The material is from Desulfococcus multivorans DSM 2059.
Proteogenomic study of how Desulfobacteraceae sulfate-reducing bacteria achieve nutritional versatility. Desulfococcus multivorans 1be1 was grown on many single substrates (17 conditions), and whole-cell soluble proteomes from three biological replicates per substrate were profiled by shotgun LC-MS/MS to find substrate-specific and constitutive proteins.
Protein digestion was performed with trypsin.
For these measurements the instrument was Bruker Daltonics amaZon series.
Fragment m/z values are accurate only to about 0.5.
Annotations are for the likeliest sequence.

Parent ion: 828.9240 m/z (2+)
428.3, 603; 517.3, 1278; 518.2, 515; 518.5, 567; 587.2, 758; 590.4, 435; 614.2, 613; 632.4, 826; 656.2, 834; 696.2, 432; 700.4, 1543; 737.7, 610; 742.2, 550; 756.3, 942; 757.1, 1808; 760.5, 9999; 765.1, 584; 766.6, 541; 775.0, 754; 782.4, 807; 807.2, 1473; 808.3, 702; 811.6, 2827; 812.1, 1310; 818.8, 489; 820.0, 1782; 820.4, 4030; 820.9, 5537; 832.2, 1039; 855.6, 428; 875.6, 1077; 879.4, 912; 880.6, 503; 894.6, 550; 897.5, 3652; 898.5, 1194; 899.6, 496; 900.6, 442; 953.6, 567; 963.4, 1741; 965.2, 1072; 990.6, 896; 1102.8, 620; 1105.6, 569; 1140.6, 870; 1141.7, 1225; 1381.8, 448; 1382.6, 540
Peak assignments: y4 at 517.3 | y5 +D at 632.4 | y6 +K at 760.5 | y7 +D at 875.6 | y9 +NI at 1102.8 | b8 at 782.4 | b9 +D at 897.5 | b11 +KD at 1140.6 | b13 +QL at 1381.8 | b14++ +E at 756.3 | b9-H2O at 879.4 | p-H2O++ at 820.4 | y4 M+1 at 518.2 | b9 M+1 at 898.5
Peptide call: LAGQGQNIDKDQLEK
Probability: 99%
Mass error: -8.7 ppm
Intensity explained: 44%
Cleavages seen: 7 of 14
Precursor neutral mass: 1655.833 Da
Order not fixed by the main ion series: L1-Q6, N7-I8, Q12-L13